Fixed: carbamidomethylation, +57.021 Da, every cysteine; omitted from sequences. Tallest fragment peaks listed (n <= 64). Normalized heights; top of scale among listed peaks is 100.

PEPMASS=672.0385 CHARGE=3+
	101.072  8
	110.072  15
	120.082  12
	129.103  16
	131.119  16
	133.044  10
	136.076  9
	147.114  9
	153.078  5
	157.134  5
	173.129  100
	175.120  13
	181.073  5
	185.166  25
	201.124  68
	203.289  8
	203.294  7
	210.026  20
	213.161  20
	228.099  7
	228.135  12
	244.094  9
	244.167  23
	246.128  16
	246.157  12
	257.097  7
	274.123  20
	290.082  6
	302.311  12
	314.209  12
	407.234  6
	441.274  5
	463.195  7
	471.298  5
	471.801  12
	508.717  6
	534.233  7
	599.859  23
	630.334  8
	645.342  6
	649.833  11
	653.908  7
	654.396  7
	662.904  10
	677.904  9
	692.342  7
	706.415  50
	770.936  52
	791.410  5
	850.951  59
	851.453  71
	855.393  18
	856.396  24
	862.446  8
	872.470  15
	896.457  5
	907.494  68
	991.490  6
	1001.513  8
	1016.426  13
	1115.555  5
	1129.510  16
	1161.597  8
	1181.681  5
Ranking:
1) TVLCEGGVPQRPVVFVTR - 0.90
Elemental formula: C89H148N26O25S | Monoisotopic mass: 2013.0830 Da | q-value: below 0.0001
Labelled peaks:
101.072,Q immonium
120.082,F immonium
133.044,C(cam) immonium
173.129,a2
175.120,y1
185.166,internal VL-28
201.124,b2
213.161,internal VL
244.094,internal EGG
246.128,internal LC-28
274.123,internal LC
290.082,internal CE
314.209,b3
599.859,y10^2
677.904,y12^2
706.415,y13^2
770.936,y14^2
850.951,y15^2
851.453,y15^2+i
907.494,y16^2
1181.681,y10-17

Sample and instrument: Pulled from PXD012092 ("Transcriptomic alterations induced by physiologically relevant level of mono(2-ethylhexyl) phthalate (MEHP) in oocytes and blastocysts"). Species sampled: Bos taurus. The study tests whether a physiologically relevant residual level of MEHP (20 nM) during in vitro maturation of bovine oocytes alters the oocytes and the blastocysts derived from them. The oocytes were matured with or without MEHP for 22 h, and a feasibility proteomic comparison was made on pools of 200 mature oocytes per group (control and MEHP). Sample details: material: in vitro matured oocytes (pool of 200). Peptides were generated by digestion with trypsin. The experiment used Q Exactive as its mass spectrometer.